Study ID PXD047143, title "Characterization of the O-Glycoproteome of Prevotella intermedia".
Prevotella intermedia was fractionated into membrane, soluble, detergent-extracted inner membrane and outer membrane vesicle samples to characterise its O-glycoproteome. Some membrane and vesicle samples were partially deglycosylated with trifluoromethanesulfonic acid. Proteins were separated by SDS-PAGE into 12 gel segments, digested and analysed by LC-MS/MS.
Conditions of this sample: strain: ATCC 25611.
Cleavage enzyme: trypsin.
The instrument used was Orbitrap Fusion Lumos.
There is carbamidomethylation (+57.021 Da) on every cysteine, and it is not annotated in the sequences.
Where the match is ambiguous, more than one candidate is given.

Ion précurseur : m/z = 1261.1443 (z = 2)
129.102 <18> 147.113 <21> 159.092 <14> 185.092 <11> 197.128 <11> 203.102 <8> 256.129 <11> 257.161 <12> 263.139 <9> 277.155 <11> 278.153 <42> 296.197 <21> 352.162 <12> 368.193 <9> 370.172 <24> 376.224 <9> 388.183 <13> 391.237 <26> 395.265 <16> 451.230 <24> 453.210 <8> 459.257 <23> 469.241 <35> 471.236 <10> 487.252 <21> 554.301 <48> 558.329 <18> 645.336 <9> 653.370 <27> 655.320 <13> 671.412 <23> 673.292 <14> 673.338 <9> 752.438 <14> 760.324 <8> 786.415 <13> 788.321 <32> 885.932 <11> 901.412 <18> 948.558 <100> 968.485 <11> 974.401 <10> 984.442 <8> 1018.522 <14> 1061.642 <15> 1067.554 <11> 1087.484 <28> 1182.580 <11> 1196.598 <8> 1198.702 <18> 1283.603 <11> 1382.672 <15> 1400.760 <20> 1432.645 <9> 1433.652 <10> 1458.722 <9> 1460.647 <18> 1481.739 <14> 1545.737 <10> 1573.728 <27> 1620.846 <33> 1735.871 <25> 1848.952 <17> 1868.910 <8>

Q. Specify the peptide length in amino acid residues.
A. It has 23 residues.

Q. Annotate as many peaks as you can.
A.
- y8, 948.558
- y4, 554.301
- y2, 278.153
- b6-H2O, 469.241
- y14, 1620.846
- b15, 1573.728
- y5, 653.370
- y3, 391.237
- y15, 1735.871
- b5-H2O, 370.172
- a6, 459.257
- internal PVVVYL, 671.412
- internal PVV, 296.197
- y1, 147.113
- b6, 487.252
- y12, 1400.760
- b14, 1460.647
- y10, 1198.702
- internal PVVVY, 558.329
- y1-H2O, 129.102
- y16, 1848.952
- internal PVVV, 395.265
- y9, 1061.642
- y6, 752.438
- W immonium, 159.092
- b7-H2O, 655.320
- b8, 786.415
- b5, 388.183
- b2-H2O, 185.092
- internal PV, 197.128
- y18 2+, 1067.554
- b3-H2O, 256.129
- internal YL, 277.155
- a15, 1545.737
- a14 iso1, 1433.652
- internal VY, 263.139
- a14, 1432.645
- internal VYL, 376.224
- internal SDHL, 453.210
- b2, 203.102
- b18, 1868.910

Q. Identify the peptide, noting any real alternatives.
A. TTAGGVWLDGYSDHLPVVVYLMK
Certainty: 0.99

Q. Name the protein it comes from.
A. Nuclease (nucA, A0A140JTF2), residues 332 to 354; it is shared, with other genes numbering 12.

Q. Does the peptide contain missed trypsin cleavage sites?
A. No site was missed.

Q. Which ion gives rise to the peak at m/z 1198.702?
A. That's y10 at m/z 1198.702, in other words the last 10 residues (HLPVVVYLMK), charge 1+.